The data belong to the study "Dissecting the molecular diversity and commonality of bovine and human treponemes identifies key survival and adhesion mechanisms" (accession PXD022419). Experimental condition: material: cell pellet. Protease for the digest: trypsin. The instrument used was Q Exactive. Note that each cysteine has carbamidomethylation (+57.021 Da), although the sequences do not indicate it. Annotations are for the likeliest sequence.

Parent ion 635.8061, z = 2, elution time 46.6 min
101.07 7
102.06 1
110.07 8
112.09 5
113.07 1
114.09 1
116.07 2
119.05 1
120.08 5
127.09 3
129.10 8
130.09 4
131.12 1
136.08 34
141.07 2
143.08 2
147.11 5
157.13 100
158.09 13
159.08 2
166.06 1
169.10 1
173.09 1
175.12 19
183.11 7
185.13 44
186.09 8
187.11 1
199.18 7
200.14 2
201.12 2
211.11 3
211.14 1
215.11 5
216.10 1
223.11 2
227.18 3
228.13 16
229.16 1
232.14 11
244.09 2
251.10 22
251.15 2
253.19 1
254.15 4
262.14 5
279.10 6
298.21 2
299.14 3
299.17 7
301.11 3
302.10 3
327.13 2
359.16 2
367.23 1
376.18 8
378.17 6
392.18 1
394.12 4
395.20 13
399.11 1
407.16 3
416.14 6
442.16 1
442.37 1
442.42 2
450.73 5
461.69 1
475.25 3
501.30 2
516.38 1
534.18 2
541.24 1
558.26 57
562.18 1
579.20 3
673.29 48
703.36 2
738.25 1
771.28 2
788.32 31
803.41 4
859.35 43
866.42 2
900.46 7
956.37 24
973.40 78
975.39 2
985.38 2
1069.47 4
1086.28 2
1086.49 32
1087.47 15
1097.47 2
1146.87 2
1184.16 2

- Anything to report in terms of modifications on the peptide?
  Modifications to report: none.

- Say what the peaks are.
  112.09 is Imm-R-NH3, 136.08 is Imm-Y, 157.13 is a2, 158.09 is y1-NH3, 175.12 is y1, 185.13 is b2, 186.09 is int(NA), 199.18 is int(II-CO), 200.14 is int(IN-CO), 215.11 is y2-NH3, 227.18 is int(II), 228.13 is int(IN), 232.14 is y2, 251.10 is int(DY-CO), 279.10 is int(DY), 298.21 is b3, 299.14 is int(YY-CO), 299.17 is int(INA), 301.11 is int(NAD), 302.10 is int(ADD), 327.13 is int(YY), 378.17 is y3-NH3, 394.12 is int(DDY), 395.20 is y3, 416.14 is int(NADD), 442.16 is int(DYY), 541.24 is y4-NH3, 558.26 is y4, 673.29 is y5, 788.32 is y6, 859.35 is y7, 956.37 is y8-NH3, 973.40 is y8, 1086.49 is y9

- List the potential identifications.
  AIINADDYYGR (prob. 0.99)

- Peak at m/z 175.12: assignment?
  m/z 175.12 is labelled y1, which refers to the last residue (R), charge 1+.

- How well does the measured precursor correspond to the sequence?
  The computed m/z is 635.8068; the error is therefore -1.0 ppm.

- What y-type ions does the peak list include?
  y1, y2, y3, y4, y5, y6, y7, y8 and y9.